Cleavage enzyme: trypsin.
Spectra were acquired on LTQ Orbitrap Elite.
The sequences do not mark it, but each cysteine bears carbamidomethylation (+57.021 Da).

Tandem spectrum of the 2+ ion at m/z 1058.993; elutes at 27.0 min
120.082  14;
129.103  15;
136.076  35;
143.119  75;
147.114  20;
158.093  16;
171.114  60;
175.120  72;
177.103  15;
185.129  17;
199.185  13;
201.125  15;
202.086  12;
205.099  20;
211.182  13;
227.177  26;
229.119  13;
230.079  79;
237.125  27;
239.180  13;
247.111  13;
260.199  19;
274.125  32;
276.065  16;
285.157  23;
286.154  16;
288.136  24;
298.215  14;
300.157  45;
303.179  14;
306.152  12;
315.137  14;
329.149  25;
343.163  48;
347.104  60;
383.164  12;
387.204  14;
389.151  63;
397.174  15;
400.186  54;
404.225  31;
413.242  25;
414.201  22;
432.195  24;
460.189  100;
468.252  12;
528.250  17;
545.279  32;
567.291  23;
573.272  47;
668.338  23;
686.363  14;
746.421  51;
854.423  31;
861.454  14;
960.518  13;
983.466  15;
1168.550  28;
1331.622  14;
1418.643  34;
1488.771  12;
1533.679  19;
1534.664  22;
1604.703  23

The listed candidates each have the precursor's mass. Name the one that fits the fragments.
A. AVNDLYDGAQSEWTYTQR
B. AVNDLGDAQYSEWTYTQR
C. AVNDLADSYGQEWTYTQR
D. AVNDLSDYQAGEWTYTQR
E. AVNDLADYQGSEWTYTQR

The answer is C, AVNDLADSYGQEWTYTQR. For the b and y ions, the match counts are 11 for A, 11 for B, 15 for C, 11 for D and 13 for E.

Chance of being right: 0.99
Identified fragments:
mz,ion
175.120,y1
303.179,y2
404.225,y3
567.291,y4
668.338,y5
854.423,y6
983.466,y7
1168.550,y9
1331.622,y10
1418.643,y11
1533.679,y12
1604.703,y13
171.114,b2
285.157,b3
400.186,b4
158.093,y1-NH3
286.154,y2-NH3
387.204,y3-NH3
383.164,b4-NH3
143.119,a2
300.157,DLA internal
329.149,VND internal
343.163,NDL internal
414.201,NDLA internal
136.076,immonium Y